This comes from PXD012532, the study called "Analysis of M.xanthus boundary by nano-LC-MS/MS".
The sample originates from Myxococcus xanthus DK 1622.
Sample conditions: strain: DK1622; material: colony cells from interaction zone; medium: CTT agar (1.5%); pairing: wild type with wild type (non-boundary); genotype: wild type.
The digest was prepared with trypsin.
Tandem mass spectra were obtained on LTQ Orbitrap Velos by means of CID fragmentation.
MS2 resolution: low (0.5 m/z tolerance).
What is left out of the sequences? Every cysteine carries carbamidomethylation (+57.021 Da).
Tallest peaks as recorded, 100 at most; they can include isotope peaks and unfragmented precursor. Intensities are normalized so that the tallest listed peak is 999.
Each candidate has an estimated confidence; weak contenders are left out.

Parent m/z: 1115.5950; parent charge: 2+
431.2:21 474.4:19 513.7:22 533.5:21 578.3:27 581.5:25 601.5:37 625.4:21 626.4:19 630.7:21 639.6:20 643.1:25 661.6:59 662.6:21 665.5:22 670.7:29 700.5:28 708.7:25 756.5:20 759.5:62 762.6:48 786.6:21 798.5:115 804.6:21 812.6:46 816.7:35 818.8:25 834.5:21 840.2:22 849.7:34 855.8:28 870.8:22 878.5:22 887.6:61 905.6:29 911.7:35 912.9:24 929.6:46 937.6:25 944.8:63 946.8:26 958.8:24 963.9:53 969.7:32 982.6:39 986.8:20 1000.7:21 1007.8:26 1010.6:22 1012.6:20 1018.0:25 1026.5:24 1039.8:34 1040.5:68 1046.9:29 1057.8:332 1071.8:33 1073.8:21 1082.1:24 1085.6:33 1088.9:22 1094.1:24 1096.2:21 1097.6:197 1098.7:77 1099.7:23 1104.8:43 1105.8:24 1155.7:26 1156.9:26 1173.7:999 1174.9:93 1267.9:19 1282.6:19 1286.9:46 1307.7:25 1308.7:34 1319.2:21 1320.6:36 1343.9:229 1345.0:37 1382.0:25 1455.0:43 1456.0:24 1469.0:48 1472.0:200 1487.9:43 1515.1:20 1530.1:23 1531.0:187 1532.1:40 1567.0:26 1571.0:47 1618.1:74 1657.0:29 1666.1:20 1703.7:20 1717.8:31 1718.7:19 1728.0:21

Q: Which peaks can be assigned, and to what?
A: 661.6 = y7, 762.6 = y8, 849.7 = y9, 1173.7 = y12, 1286.9 = y13, 1343.9 = y14, 1472.0 = y15, 1571.0 = y16, 759.5 = b7, 887.6 = b8, 944.8 = b9, 1057.8 = b10, 1267.9 = b12, 1382.0 = b13, 1469.0 = b14, 1657.0 = b16, 1728.0 = b17, 1155.7 = y12-H2O, 1455.0 = y15-NH3, 870.8 = b8-NH3, 1039.8 = b10-H2O, 662.6 = y7 isotope, 1345.0 = y14 isotope, 1456.0 = y15-NH3 isotope

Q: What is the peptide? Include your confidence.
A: ALAEQFVQGLPLNSTSATGAVR
Posterior probability: 99%

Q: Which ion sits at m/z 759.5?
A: Ion: b7. m/z: 759.5. Corresponds to the first 7 residues (ALAEQFV), charge 1+.

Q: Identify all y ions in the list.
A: y7, y8, y9, y12, y13, y14, y15 and y16.

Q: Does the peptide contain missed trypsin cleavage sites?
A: No missed sites.

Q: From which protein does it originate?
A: ATP synthase subunit b (atpF, Q1DF98), residues 160 to 181.